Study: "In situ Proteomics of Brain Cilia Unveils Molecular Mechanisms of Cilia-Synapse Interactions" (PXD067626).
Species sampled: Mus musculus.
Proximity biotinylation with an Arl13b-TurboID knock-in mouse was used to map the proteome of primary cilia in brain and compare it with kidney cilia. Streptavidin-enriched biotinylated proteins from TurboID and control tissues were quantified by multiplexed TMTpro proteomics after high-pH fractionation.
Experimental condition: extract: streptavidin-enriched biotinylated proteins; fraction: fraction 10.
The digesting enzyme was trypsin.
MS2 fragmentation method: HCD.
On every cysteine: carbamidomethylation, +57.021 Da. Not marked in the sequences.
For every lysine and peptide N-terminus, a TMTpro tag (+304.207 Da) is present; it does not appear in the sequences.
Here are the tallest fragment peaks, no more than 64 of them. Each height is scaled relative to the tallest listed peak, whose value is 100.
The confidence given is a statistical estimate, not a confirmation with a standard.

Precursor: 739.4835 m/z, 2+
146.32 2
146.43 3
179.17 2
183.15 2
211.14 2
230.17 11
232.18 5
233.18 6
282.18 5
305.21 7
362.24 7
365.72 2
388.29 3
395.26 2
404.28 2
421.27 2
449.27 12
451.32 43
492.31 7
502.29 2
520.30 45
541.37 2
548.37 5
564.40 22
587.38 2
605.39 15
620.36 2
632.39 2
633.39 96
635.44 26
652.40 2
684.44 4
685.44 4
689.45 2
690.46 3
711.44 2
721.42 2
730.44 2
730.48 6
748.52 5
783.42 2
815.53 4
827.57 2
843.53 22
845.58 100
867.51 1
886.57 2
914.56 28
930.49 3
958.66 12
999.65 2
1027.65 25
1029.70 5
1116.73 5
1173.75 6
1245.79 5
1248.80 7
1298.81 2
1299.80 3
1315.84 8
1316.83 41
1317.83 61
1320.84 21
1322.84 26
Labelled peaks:
183.15: internal LP-CO
211.14: internal LP
282.18: internal ALP
305.21: cleaved tag
362.24: b(1)
395.26: internal ALPL
421.27: a(2)
449.27: b(2)
451.32: y(1)
492.31: a(3)
502.29: b(3)-H2O
520.30: b(3)
564.40: y(2)
605.39: a(4)
633.39: b(4)
635.44: y(3)
730.44: b(5)
730.48: prec-H2O²⁺
748.52: y(4)
815.53: a(6)
843.53: b(6)
845.58: y(5)
886.57: a(7)
914.56: b(7)
958.66: y(6)
999.65: a(8)
1027.65: b(8)
1029.70: y(7)
1116.73: y(8)
Peptide call: GSALPLAIK
Probability correct: 0.99
PTMs: only the fixed ones | Formula: C56[13C]14H122N12[15N]4O17 | Monoisotopic mass: 1476.9525 Da | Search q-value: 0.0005